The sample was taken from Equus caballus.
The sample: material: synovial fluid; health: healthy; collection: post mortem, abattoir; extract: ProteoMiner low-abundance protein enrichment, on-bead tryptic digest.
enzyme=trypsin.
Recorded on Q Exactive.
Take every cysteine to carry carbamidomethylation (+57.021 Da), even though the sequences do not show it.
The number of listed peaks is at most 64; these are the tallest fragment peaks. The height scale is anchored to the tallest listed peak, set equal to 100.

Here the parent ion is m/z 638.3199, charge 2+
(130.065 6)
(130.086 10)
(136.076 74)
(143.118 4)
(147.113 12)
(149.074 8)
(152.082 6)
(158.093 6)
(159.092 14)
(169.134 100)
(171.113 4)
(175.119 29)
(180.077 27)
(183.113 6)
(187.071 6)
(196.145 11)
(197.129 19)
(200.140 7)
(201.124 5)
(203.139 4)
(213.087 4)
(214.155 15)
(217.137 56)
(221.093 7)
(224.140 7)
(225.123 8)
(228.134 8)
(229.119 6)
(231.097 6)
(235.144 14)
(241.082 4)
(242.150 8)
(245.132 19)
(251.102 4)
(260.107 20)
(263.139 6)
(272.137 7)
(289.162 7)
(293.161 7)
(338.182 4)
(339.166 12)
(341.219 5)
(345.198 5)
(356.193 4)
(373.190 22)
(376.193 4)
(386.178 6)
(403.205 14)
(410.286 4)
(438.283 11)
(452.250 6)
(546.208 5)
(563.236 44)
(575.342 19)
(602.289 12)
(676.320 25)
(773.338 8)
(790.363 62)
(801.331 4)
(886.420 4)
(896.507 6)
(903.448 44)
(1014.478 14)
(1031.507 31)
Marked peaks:
mz,ion
175.119,y1
289.162,y2
403.205,y3
563.236,y4
676.320,y5
790.363,y6
903.448,y7
1031.507,y8
245.132,b2
373.190,b3
158.093,y1-NH3
272.137,y2-NH3
386.178,y3-NH3
546.208,y4-NH3
773.338,y6-NH3
886.420,y7-NH3
1014.478,y8-NH3
217.137,a2
345.198,a3
200.140,internal LN-CO
214.155,internal QL-CO
228.134,internal LN
242.150,internal QL
260.107,internal MQ
341.219,internal LNL
356.193,internal QLN
Assignment: LMQLNLCNNR
Match confidence: 0.99
Lower-ranked matches: none
Chemical formula: C51H90N18O16S2 | Theoretical neutral mass: 1274.6224 Da | Explained intensity: 50% | Bond coverage: 8 of 9 | Source protein: Osteomodulin (OMD, F6ZRQ3) | Position in protein: 214-223 | Order not shown by the fragments: L1-M2